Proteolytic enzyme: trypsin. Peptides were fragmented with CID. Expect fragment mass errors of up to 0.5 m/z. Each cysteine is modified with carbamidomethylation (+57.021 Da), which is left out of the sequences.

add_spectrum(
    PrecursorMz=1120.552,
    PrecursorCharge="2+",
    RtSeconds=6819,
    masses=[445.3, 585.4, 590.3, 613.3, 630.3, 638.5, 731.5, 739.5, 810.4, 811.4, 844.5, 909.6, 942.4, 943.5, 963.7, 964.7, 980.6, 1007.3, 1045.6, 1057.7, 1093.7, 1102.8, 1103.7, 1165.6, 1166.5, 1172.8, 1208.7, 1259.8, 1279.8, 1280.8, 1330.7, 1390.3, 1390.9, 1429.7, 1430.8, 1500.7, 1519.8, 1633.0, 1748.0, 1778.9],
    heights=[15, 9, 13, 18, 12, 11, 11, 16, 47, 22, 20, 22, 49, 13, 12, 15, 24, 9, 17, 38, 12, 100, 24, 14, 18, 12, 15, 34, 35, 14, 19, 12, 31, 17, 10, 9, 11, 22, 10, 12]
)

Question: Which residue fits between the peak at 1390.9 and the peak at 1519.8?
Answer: The gap is 128.9, which matches glutamate (E), residue mass 129.0.

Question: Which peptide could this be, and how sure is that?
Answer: QVEK[Label:13C(6)15N(2)]DLEMSDNVLNGDLFR[Label:13C(6)15N(4)]
Assignment confidence: 99%

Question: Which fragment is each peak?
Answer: 445.3 y3 +LFR[Label:13C(6)15N(4)]; 731.5 y6 +NGD; 844.5 y7 +L; 1057.7 y9 +NV; 1172.8 y10 +D; 1259.8 y11 +S; 630.3 y11++; 1390.9 y12 +M; 1519.8 y13 +E; 1633.0 y14 +L; 1748.0 y15 +D; 942.4 y16++ +K[Label:13C(6)15N(2)]; 1007.3 y17++ +E; 590.3 b5-H2O; 963.7 b8-H2O; 964.7 b8-NH3; 1165.6 b10-H2O; 1166.5 b10-NH3; 1279.8 b11-H2O; 1778.9 b16-NH3; 1280.8 b11-H2O 13C

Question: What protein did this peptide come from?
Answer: Lipoteichoic acid synthase (ltaS, Q99VQ4), residues 601 to 619.